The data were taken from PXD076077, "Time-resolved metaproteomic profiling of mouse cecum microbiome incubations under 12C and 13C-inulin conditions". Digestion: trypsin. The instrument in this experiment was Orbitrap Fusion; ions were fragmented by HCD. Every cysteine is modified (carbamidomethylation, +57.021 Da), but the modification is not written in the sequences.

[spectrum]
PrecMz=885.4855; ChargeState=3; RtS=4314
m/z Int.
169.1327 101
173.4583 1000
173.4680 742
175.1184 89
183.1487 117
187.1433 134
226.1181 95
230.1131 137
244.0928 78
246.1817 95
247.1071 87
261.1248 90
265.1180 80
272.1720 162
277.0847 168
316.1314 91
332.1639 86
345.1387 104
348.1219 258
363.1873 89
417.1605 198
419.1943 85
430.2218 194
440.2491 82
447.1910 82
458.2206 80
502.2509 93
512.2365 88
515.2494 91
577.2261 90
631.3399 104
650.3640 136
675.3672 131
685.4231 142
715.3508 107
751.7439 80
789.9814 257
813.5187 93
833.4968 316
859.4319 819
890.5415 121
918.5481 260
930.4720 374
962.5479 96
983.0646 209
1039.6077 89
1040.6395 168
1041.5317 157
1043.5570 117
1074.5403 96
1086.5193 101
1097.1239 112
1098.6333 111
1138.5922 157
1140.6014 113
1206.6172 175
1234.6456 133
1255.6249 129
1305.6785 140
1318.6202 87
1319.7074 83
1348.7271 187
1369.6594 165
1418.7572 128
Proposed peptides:
#1 MTTQDLEGISPQSLINIKPVTAAVK, probability 90%
Formula: C116H200N30O38S | Monoisotopic mass: 2653.4361 Da | Share of listed intensity explained: 18% | Bonds covered: 10 of 24 | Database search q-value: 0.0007 | Neutral mass: 2653.435 Da
Ion assignments: 246.1817 (y2); 316.1314 (b3-H2O); 577.2261 (b5); 685.4231 (y7); 789.9814 (y15++); 813.5187 (y8); 833.4968 (y16++); 918.5481 (y18++); 983.0646 (y19++); 1039.6077 (y20++); 1040.6395 (y10); 1097.1239 (y21++)